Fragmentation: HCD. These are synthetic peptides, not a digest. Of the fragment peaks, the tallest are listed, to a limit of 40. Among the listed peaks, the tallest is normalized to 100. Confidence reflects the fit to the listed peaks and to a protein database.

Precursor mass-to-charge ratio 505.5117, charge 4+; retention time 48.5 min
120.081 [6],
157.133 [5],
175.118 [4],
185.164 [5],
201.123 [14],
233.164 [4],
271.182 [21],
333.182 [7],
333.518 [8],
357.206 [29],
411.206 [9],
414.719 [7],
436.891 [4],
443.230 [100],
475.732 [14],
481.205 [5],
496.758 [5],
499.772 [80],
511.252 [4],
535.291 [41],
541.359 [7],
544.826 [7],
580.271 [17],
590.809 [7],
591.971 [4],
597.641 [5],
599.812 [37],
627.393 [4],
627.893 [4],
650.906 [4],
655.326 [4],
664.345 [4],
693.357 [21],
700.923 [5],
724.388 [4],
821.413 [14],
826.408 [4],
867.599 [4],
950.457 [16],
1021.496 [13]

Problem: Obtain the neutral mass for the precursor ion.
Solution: The value is 2018.018 Da, the product of (m/z − 1.00728) and 4.

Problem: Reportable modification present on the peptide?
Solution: No, nothing to report.

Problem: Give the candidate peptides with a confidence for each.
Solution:
#1 DLDHVLQEALGDGDLPRR (confidence 99%)

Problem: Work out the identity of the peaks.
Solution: 175.118 is y1, 541.359 is y4, 271.182 is y4++, 357.206 is y6++, 414.719 is y7++, 443.230 is y8++, 499.772 is y9++, 333.518 is y9+++, 535.291 is y10++, 599.812 is y11++, 597.641 is y16+++, 481.205 is b4, 580.271 is b5, 693.357 is b6, 821.413 is b7, 411.206 is b7++, 950.457 is b8, 475.732 is b8++, 1021.496 is b9, 511.252 is b9++, 590.809 is y11-H2O++, 655.326 is y12-NH3++, 201.123 is a2

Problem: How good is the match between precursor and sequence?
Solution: The m/z should be 505.5118 in theory, so the error is -0.2 ppm.

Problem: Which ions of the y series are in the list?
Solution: y1, y4, y6, y7, y8, y9, y10, y11 and y16.